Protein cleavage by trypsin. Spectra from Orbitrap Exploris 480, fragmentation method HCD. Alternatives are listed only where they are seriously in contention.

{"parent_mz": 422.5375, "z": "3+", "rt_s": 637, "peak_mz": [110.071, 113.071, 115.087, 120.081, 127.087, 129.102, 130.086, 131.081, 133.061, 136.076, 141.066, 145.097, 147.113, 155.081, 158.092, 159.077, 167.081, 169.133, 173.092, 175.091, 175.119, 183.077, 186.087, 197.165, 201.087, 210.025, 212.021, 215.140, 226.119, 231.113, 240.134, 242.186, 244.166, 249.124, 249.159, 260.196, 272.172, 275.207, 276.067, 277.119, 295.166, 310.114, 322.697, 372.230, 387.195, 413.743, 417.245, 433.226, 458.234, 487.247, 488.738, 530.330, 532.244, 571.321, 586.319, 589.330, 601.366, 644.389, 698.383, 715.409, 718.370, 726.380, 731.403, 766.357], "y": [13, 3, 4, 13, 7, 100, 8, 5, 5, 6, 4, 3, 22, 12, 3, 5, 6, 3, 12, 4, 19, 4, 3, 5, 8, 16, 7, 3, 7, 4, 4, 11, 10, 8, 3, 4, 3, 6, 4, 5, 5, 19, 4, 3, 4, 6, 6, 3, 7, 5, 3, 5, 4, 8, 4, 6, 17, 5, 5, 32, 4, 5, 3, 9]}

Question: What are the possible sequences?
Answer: EAAEFEAQDKK
How sure: 0.99
Runners-up: nothing close

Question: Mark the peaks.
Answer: 120.081 [F immonium], 129.102 [y1-18], 130.086 [y1-17], 147.113 [y1], 173.092 [a2], 183.077 [b2-18], 201.087 [b2], 275.207 [y2], 295.166 [y5^2+], 433.226 [y7^2+], 488.738 [y8-18^2+], 571.321 [y5-18], 589.330 [y5], 718.370 [y6]

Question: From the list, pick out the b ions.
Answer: b2.

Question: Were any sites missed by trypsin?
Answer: Cleavage was missed after K10, for a total of 1.